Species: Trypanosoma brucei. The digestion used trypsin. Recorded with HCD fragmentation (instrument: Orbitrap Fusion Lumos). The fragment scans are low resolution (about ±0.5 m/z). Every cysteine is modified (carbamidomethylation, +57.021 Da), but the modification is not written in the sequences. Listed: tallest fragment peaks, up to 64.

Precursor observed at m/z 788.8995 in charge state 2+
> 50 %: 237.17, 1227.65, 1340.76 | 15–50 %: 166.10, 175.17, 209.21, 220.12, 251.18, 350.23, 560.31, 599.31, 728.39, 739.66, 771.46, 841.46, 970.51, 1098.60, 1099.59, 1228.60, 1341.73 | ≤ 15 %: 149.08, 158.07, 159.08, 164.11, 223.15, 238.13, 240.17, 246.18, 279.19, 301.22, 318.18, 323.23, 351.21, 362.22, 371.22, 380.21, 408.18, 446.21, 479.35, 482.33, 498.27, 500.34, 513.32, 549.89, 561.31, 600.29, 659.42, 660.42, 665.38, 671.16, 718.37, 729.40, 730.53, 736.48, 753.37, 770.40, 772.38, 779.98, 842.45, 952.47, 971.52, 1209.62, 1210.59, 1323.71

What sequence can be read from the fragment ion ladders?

The neutral mass is 1575.784 Da for the 2+ precursor at m/z 788.8995.

The y-ion series, read from the C-terminus, with a start of 19.018 (water plus a proton):
y1 175.17: +156.15 = R
y3 498.27: +323.10 = a gap (could be C(+57.02) + Y, or H + W, in either order)
y4 599.31: +101.04 = T
y5 728.39: +129.08 = E
y6 841.46: +113.07 = L/I
y7 970.51: +129.05 = E
y8 1098.60: +128.09 = K/Q
y9 1227.65: +129.05 = E
y10 1340.76: +113.11 = L/I
End of the y ladder to MH+: 236.03 = a gap (could be H + V, in either order)

For the b series, read from the N-terminus and start from a proton (1.007):
b2 237.17: +236.16 = a gap (could be H + V, in either order)
b3 350.23: +113.06 = L/I
b4 479.35: +129.12 = E
b6 736.48: +257.13 = a gap (could be A + W, or C(+57.02) + P, or E + K/Q, or R + T, in either order)

That gives [236.16]LE(K/Q)ELET[323.10]R; these steps do not settle the rest. Any L could be I.

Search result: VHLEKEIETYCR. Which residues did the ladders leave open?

236.16 = VH (calculated 236.127)
323.10 = YC(cam) (calculated 323.094)
Whole peptide: calculated 1575.772 Da, measured 1575.784.

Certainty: very high
Fragment ions: 158.07 [y1-NH3]; 175.17 [y1]; 209.21 [a2]; 237.17 [b2]; 318.18 [y2-NH3]; 350.23 [b3]; 351.21 [b3 M+1]; 479.35 [b4]; 498.27 [y3]; 549.89 [y8 2+]; 599.31 [y4]; 600.29 [y4 M+1]; 718.37 [b6-H2O]; 728.39 [y5]; 729.40 [y5 M+1]; 736.48 [b6]; 739.66 [y11 2+]; 779.98 [precursor-H2O 2+]; 841.46 [y6]; 842.45 [y6 M+1]; 952.47 [y7-H2O]; 970.51 [y7]; 971.52 [y7 M+1]; 1098.60 [y8]; 1099.59 [y8 M+1]; 1209.62 [y9-H2O]; 1210.59 [y9-NH3]; 1227.65 [y9]; 1228.60 [y9 M+1]; 1323.71 [y10-NH3]; 1340.76 [y10]; 1341.73 [y10 M+1]